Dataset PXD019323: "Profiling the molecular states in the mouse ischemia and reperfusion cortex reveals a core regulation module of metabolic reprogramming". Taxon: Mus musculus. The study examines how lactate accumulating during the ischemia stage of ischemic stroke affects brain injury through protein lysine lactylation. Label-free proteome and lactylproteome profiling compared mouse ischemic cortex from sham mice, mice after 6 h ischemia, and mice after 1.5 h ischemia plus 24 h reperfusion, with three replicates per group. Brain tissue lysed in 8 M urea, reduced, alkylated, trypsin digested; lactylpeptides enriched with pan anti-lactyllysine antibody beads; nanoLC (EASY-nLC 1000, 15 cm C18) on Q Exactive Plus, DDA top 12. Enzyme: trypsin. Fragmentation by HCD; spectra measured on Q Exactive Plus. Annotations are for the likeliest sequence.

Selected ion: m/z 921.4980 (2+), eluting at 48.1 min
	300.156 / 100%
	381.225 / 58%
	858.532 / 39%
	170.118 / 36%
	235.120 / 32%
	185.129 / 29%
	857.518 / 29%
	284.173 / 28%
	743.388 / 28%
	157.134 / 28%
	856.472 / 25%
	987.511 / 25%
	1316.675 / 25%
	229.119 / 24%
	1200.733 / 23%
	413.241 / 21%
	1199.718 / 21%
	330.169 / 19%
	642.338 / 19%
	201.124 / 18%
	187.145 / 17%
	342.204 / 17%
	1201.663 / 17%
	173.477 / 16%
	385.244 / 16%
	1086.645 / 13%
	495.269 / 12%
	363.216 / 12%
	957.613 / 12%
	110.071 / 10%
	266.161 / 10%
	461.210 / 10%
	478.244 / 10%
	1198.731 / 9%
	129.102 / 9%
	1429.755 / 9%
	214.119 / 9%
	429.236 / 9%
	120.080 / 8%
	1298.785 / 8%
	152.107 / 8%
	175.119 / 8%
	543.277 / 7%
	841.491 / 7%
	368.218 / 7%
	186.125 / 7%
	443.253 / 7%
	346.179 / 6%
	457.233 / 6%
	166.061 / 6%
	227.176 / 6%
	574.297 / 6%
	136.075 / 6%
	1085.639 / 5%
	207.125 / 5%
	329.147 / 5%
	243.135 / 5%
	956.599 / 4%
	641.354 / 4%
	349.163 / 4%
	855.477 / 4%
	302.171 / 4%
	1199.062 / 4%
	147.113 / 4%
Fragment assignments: y1+ +K = 147.113 | y2+ +H = 284.173 | y3+ +P = 381.225 | y4+ +N = 495.269 | y5+ +F = 642.338 | y6+ +T = 743.388 | y7+ +L = 856.472 | y8+ +M = 987.511 | y10+ +DK(+86.04) = 1316.675 | y11+ +L = 1429.755 | b2+ +AL = 185.129 | b3+ +D = 300.156 | b4+ +L = 413.241 | b6+ +LD = 641.354 | b7+ +K(+86.04) = 855.477 | y1-H2O+ = 129.102 | y2-H2O+ = 266.161 | y3-H2O+ = 363.216 | y4-NH3+ = 478.244 | a2+ = 157.134 | a4+ = 385.244 | internal LD-CO = 201.124 | internal PH-CO = 207.125 | internal LL = 227.176 | internal LD = 229.119 | internal PH = 235.120 | internal DK(+86.04)-CO = 302.171 | internal DK(+86.04) = 330.169 | internal LDL = 342.204 | internal K(+86.04)M = 346.179 | internal NPH = 349.163 | internal LDK(+86.04) = 443.253 | internal DLLD = 457.233 | internal DK(+86.04)M = 461.210 | imm. H = 110.071 | imm. F = 120.080
Likeliest peptide: ALDLLDK(+86.04)MLTFNPHK
Confidence: fairly confident, 90%
Formula: C84H136N20O24S | Theoretical neutral mass: 1840.9757 Da | Precursor mass error: +3.1 ppm | Intensity explained: 66% | From protein: Mitogen-activated protein kinase 1 (Mapk1, P63085) | Species: Mus musculus